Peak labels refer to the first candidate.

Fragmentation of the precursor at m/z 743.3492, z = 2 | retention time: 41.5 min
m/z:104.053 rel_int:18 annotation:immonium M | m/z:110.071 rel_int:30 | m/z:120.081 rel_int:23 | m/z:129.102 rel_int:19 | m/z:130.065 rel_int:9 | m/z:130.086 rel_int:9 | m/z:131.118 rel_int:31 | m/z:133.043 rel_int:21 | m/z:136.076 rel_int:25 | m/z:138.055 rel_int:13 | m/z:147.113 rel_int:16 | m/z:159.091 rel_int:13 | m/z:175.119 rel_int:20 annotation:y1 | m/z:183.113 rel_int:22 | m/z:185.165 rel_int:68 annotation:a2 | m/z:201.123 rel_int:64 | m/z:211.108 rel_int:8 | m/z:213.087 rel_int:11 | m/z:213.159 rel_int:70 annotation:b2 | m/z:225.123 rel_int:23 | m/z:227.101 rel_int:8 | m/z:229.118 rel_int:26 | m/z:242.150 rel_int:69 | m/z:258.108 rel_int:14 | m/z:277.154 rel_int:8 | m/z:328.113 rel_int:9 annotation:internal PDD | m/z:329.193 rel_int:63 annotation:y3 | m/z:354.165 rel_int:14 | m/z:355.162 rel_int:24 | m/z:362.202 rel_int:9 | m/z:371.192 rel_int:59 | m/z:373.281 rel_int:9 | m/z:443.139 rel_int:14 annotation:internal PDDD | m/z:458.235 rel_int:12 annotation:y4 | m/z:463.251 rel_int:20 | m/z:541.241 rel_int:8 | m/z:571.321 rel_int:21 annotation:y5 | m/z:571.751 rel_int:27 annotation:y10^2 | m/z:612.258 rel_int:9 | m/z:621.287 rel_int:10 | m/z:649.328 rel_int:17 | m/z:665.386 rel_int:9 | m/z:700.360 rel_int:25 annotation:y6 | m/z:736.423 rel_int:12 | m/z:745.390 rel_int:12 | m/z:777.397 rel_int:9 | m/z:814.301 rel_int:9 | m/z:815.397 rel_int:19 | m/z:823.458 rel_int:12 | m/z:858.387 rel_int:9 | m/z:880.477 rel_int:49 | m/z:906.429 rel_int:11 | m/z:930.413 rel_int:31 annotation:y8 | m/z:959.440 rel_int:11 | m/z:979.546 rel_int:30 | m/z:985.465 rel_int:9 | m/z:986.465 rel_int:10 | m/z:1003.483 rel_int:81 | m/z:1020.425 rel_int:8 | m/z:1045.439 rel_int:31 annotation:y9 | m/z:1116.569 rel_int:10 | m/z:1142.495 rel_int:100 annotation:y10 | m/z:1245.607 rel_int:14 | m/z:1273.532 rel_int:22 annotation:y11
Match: IVMPDDDELEPGR
Conf.: firm
Elemental formula: C62H100N16O24S
Bond coverage: 9 of 12
Neutral mass: 1484.684 Da
Residues whose order the peaks leave open: I1-V2, P11-G12
Further peaks fit a co-eluting peptide: LQELPEQWTNTK [z=2] - 147.113 [y1], 242.150 [b2], 362.202 [y3], 371.192 [b3], 463.251 [y4], 649.328 [y5], 906.429 [y7], 1003.483 [y8], 1116.569 [y9], 1245.607 [y10]

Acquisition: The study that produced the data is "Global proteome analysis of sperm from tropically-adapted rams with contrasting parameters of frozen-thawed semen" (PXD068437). The sample was obtained from Ovis aries. Experimental condition: strain: hair sheep. Proteolysis was carried out with trypsin. The instrument used was Q Exactive Plus.